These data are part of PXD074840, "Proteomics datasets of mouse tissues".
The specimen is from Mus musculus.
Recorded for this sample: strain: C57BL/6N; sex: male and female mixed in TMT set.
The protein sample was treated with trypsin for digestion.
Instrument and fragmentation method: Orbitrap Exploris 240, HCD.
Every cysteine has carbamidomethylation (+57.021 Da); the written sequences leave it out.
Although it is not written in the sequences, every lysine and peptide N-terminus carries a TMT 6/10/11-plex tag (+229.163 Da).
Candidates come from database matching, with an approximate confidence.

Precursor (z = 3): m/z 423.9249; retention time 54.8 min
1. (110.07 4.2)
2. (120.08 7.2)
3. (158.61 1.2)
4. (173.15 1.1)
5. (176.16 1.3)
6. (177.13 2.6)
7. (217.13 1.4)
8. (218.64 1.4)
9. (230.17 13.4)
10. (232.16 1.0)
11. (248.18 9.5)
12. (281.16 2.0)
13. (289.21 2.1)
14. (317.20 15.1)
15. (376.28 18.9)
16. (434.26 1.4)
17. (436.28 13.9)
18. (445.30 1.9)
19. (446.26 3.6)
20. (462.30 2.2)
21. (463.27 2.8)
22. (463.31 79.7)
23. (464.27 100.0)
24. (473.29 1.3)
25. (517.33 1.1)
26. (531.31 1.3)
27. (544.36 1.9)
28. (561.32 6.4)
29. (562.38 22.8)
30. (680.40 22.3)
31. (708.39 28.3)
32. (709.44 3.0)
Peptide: SFPFVSK 99%
Chemical formula: C56[13C]8H98N10[15N]2O14
Calculated mass: 1268.7535 Da
Backbone bonds with an ion: 6 of 6
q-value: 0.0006
Residues the ladder does not order: none
Peak labels: 376.28 y1, 463.31 y2, 232.16 y2²⁺, 562.38 y3, 709.44 y4, 317.20 b1, 464.27 b2, 561.32 b3, 708.39 b4, 445.30 y2-H2O, 544.36 y3-H2O, 446.26 b2-H2O, 289.21 a1, 436.28 a2, 680.40 a4, 120.08 F immonium, 230.17 tag ion